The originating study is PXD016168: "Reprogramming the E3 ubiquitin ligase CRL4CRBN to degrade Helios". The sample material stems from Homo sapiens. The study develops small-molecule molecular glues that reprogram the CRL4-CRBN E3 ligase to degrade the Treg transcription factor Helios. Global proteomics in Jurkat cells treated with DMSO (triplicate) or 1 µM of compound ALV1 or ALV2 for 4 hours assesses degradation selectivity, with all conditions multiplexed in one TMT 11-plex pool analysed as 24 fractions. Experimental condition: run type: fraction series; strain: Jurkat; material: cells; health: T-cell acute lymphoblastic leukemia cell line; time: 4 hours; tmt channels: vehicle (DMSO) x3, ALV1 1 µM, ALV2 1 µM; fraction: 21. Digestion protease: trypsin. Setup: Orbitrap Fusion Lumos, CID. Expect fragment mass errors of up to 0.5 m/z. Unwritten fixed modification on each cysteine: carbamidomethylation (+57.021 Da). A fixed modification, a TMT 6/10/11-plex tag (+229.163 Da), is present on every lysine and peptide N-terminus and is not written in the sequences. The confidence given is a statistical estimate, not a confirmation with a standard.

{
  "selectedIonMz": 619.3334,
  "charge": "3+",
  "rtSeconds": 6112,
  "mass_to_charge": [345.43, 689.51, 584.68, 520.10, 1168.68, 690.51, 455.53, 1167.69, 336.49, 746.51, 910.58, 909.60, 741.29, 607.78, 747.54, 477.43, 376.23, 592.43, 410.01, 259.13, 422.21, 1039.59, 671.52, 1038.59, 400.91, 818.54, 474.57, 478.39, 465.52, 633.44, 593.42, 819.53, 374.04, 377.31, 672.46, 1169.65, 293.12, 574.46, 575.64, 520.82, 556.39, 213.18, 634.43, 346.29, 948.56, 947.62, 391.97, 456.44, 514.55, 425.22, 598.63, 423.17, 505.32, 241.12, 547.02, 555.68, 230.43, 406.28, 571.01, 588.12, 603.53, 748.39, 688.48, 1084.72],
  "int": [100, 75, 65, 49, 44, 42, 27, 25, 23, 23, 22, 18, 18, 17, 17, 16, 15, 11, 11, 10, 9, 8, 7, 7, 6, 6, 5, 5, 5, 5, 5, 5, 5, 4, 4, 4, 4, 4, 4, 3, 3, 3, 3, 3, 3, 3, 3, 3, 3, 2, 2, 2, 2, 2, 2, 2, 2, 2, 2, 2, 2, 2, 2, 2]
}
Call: QFQLYEEPDTK - 99%
Molecular formula: C79[13C]8H132N16[15N]2O26
Calculated mass: 1854.9769 Da
Share of listed intensity explained: 64%
Bond coverage: 9 of 10
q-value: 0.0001
Protein match: A-kinase anchor protein 8 (AKAP8, O43823)
Protein positions: 307-317
Organism: Homo sapiens
Precursor neutral mass: 1854.978 Da
Residues the ladder does not order: Q1-F2
Annotated peaks: y1 at 376.23 | y2 at 477.43 | y3 at 592.43 | y4 at 689.51 | y4^2 at 345.43 | y5 at 818.54 | y5^2 at 410.01 | y6 at 947.62 | y6^2 at 474.57 | b2 at 505.32 | b3 at 633.44 | b4 at 746.51 | b5 at 909.60 | b5^2 at 455.53 | b6 at 1038.59 | b6^2 at 520.10 | b7 at 1167.69 | b7^2 at 584.68 | y3-H2O at 574.46 | y4-H2O at 671.52 | b10^2 or y10-H2O^2 at 741.29 | y1 iso1 at 377.31 | y2 iso1 at 478.39 | y3 iso1 at 593.42